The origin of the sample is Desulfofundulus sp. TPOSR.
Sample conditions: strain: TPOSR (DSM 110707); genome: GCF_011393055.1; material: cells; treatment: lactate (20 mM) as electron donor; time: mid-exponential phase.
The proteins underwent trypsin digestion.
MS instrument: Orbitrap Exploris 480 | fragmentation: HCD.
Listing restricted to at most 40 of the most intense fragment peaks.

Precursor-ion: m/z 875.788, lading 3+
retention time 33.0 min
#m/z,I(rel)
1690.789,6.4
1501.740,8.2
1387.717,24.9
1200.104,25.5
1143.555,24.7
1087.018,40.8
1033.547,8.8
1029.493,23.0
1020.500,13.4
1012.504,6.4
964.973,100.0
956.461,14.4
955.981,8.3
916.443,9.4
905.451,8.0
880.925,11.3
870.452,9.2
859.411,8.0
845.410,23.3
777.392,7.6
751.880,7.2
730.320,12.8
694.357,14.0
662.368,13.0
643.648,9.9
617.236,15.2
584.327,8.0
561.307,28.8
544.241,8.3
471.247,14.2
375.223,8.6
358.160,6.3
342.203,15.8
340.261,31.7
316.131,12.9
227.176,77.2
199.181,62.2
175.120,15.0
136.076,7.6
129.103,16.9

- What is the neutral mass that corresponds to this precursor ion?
  (m/z − 1.00728) × 3 = 2624.342 Da.

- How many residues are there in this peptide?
  24 residues in total.

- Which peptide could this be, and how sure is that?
  IILLDEPAAGMNPQEKQDLSGMVR, probability 99%

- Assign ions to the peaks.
  y1 (175.120); a2 (199.181); b2 (227.176); b3 (340.261); internal LLD (342.203); internal LDE (358.160); internal LLDE (471.247); y6 (662.368); y12^2 (694.357); y7 (777.392); y15^2 (845.410); y16^2 (880.925); y8 (905.451); y17^2 (916.443); y18-H2O^2 (955.981); y18-NH3^2 (956.461); y18^2 (964.973); y19-H2O^2 (1020.500); y19^2 (1029.493); y9 (1033.547); y20^2 (1087.018); y21^2 (1143.555); y22^2 (1200.104); y12 (1387.717); y13 (1501.740)

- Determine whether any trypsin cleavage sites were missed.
  Cleavage did not occur after K16; the total is 1.